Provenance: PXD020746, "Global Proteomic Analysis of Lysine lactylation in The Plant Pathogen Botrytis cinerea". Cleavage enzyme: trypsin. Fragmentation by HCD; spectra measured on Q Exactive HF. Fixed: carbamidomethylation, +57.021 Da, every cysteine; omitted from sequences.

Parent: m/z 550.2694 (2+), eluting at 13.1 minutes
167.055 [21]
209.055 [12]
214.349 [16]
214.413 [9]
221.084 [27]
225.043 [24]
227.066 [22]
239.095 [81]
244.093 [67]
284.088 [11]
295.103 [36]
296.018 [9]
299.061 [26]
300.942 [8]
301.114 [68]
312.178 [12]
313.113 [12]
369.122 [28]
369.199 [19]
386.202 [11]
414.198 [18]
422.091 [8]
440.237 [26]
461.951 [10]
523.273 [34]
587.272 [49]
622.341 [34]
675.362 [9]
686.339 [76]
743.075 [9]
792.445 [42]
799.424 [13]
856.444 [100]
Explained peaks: 227.066 b_2-NH3, 244.093 b_2, 284.088 b_3-NH3, 301.114 b_3, 312.178 y_2, 369.199 y_3, 386.202 a_4, 414.198 b_4, 440.237 y_4, 523.273 y_5-CH4SO, 587.272 y_5, 622.341 y_6-CH4SO, 686.339 y_6, 792.445 y_8-CH4SO, 799.424 y_7, 856.444 y_8
Peptide candidates:
  DQGLVM[Oxidation]AGHR (confidence 99%)
Modifications: oxidation on M6; Elemental formula: C44H74N16O15S; Monoisotopic mass: 1098.5240 Da; Error: +0.2 ppm; Share of listed intensity explained: 63%; Measured neutral mass: 1098.524 Da; Residues whose order the peaks leave open: D1-Q2, H9-R10